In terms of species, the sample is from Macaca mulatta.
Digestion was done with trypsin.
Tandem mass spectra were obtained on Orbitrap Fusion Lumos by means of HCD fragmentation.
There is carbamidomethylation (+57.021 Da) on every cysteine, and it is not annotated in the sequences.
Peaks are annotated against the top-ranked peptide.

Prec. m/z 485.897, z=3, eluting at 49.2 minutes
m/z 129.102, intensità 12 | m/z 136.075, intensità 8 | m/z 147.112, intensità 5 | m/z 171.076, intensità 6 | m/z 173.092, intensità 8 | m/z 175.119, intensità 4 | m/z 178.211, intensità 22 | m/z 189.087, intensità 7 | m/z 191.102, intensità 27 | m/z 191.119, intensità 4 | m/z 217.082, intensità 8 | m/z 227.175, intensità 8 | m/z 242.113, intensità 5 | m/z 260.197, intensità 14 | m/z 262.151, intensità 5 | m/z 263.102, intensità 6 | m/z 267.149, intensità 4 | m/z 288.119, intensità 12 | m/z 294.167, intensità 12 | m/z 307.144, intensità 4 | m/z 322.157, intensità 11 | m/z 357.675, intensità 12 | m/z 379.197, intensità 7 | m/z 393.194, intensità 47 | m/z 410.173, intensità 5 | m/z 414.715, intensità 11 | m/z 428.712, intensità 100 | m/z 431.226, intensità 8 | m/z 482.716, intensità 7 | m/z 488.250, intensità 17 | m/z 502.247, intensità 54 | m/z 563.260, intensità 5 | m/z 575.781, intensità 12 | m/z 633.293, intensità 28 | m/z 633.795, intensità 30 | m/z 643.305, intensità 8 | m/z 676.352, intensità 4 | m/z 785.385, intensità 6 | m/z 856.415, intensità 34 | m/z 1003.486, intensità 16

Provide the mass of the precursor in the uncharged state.
By the relation M = (m/z − 1.00728) × 3, M is 1454.669 Da.

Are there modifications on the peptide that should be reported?
Negative.

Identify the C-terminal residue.
It is alanine (A).

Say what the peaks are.
191.102 is y2+, 294.167 is b2+, 431.226 is b3+, 643.305 is b5+, 322.157 is b5++, 357.675 is b6++, 785.385 is b7+, 393.194 is b7++, 856.415 is b8+, 428.712 is b8++, 1003.486 is b9+, 502.247 is b9++, 575.781 is b10++, 633.293 is b11++, 173.092 is y2-H2O+, 288.119 is y3-H2O+, 189.087 is internal DT-CO, 217.082 is internal DT, 263.102 is internal FD, 410.173 is internal FFD, 633.795 is b11++ iso1

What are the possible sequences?
HRHPDAAAFFDTA
Confidence: firm, 99%
Alternative assignments: none in contention

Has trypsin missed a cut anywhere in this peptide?
1, located after R2.

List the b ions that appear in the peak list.
b2, b3, b5, b6, b7, b8, b9, b10 and b11.

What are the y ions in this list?
y2.